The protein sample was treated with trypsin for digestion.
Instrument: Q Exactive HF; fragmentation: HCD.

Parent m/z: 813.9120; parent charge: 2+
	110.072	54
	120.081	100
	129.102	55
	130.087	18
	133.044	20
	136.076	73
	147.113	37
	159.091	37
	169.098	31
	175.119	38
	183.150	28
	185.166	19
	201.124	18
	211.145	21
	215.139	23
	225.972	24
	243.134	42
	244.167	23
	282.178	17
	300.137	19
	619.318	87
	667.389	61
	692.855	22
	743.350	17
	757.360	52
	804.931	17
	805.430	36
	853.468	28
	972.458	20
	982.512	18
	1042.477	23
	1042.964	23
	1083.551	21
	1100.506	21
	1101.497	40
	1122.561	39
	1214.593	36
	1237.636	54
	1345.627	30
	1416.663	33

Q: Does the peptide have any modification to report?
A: No modifications to list.

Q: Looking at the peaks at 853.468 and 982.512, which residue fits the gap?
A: Delta = 129.044; match: glutamate (E) (residue mass 129.043).

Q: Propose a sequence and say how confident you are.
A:
1. ELFPGTEWPNPAIR (0.90)

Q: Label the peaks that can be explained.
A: 175.119 is y1+ +R | 667.389 is y6+ | 853.468 is y7+ +W | 982.512 is y8+ +E | 1083.551 is y9+ +T | 1237.636 is y11+ +PG | 619.318 is y11++ | 692.855 is y12++ +F | 243.134 is b2+ +EL | 1122.561 is y10-H2O+ | 215.139 is a2+ | 169.098 is int. PA | 120.081 is immonium F | 159.091 is immonium W

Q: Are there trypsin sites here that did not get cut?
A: No missed cleavages.

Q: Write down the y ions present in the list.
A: y1, y6, y7, y8, y9, y11 and y12.

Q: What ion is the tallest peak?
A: m/z 120.081: immonium F, the immonium ion of phenylalanine.